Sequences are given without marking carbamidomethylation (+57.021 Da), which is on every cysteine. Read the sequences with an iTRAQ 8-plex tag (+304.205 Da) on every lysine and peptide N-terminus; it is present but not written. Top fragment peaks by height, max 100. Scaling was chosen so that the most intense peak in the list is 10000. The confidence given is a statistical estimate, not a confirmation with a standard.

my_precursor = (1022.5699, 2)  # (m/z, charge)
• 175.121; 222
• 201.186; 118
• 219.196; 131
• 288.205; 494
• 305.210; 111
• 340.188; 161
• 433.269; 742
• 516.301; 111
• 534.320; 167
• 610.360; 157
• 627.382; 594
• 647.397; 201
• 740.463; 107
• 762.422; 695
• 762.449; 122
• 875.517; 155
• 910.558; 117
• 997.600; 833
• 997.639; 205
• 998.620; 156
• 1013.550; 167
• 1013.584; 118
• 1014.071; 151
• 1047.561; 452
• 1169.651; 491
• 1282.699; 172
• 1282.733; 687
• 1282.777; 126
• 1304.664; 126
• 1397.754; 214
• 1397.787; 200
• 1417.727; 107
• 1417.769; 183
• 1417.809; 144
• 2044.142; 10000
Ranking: {"QTLDLGDSGLLPLEIR": "99%"}
Molecular formula: C83[13C]7H154N23[15N]O29
Monoisotopic mass: 2043.1519 Da
Precursor error: -13.0 ppm
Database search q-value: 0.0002
Protein: Methanethiol oxidase (Ahy_B04g069106, A0A444ZBR9)
Species: Arachis hypogaea
Measured neutral mass: 2043.125 Da
Order taken from the database: G6-D7, G9-L10, P12-E14
What each peak is: y1 (175.12); y2 (288.21); tag ion (305.21); int PLE (340.19); b1 (433.27); b2-H2O (516.30); b2 (534.32); y5-NH3 (610.36); y5 (627.38); b3 (647.40); y6 (740.46); b4 (762.42); b5 (875.52); y8 (910.56); y9 (997.60); prec-H2O^2 (1013.58); prec-NH3^2 (1014.07); b7 (1047.56); y11 (1169.65); y12 (1282.73); y13 (1397.75); b11 (1417.77); prec (2044.14)

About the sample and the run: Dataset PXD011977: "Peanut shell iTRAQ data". The material is from Arachis hypogaea. Experimental condition: run type: fraction series; material: shell; extract: high-pH reversed-phase peptide fraction; itraq channels: mixed treatment conditions. Digestion was done with trypsin. The data come from TripleTOF 5600.